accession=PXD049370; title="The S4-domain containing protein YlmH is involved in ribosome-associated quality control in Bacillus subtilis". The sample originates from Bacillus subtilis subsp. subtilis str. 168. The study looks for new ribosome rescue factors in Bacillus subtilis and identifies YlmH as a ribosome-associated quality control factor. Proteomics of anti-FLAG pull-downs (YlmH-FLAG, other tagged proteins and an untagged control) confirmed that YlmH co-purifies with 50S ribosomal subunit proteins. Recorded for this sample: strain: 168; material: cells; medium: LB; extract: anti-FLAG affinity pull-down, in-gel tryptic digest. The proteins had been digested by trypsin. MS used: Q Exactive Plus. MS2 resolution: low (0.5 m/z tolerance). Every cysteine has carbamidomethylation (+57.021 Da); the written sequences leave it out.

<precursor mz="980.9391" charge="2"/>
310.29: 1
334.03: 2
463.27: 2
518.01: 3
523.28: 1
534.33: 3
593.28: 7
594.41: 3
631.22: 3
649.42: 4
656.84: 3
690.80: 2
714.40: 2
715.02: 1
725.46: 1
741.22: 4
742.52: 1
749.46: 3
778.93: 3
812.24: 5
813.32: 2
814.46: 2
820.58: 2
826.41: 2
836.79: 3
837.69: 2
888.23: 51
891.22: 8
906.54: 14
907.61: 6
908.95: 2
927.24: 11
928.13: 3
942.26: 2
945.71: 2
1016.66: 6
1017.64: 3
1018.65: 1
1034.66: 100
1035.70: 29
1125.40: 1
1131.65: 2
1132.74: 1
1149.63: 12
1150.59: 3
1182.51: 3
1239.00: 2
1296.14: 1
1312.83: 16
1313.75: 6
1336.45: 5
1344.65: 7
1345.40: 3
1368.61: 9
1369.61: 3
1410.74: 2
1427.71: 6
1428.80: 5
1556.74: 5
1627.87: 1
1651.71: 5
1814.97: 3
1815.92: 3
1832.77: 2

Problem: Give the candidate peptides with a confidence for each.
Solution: ADFAEDYDPTSRPWYK
Probability: 99%

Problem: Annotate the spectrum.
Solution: y2 310.29, y4 593.28, y5 749.46, y8 1034.66, y8++ 518.01, y9 1149.63, y10 1312.83, y10++ 656.84, y11 1427.71, y12 1556.74, y12++ 778.93, y13++ 814.46, y14++ 888.23, b5 534.33, b6 649.42, b7 812.24, b8 927.24, b10 1125.40, b12 1368.61, b14 1651.71, b14++ 826.41, b15 1814.97, y8-H2O 1016.66, y11-NH3 1410.74, b6-H2O 631.22, y4 13C 594.41, b7 13C 813.32, b8 13C 928.13, y8 13C 1035.70, y9 13C 1150.59, y10 13C 1313.75, b12 13C 1369.61, y11 13C 1428.80, b15 13C 1815.92

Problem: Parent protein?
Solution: Methyl-accepting chemotaxis protein McpC (mcpC, P54576), residues 122 to 137.

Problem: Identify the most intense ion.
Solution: The peak at m/z 1034.66 is y8: the last 8 residues (PTSRPWYK), charge 1+.